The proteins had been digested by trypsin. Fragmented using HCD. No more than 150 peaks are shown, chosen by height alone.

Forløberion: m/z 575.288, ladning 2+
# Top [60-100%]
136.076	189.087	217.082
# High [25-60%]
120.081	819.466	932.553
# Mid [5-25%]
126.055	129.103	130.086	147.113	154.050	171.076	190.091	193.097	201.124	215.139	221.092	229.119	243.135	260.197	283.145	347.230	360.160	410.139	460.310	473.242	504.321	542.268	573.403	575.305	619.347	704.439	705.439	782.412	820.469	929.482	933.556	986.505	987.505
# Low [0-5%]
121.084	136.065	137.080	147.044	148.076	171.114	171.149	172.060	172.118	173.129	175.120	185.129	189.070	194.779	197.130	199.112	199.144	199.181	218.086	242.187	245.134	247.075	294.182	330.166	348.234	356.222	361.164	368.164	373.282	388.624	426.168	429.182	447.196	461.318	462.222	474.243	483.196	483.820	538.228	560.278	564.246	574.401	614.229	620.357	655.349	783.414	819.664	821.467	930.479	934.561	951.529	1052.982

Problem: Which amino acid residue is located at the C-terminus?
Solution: It is lysine (K).

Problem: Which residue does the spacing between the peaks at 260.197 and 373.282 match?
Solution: The spacing of 113.085 matches leucine or isoleucine (L/I), whose residue mass is 113.084.

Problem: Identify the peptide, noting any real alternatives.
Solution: YGFYDMLLK
Match confidence: very strong

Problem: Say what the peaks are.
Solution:
immonium F: 120.081
immonium F iso1: 121.084
y1-18: 129.103
y1-17: 130.086
immonium Y: 136.076
immonium Y iso1: 137.080
y1: 147.113
a2: 193.097
b2: 221.092
y2-18: 242.187
y2: 260.197
int(DML): 360.160
int(DML) iso1: 361.164
b3: 368.164
y3: 373.282
int(YDM): 410.139
int(FYD): 426.168
int(DMLL): 473.242
int(DMLL) iso1: 474.243
y4: 504.321
y5: 619.347
y6: 782.412
y6 iso1: 783.414
y7: 929.482
y7 iso1: 930.479
y8: 986.505
y8 iso1: 987.505

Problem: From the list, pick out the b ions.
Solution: b2 and b3.

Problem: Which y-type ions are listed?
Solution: y1, y2, y3, y4, y5, y6, y7 and y8.

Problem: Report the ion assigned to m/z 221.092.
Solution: The peak at m/z 221.092 is the ion b2, which here means the first 2 residues (YG), charge 1+.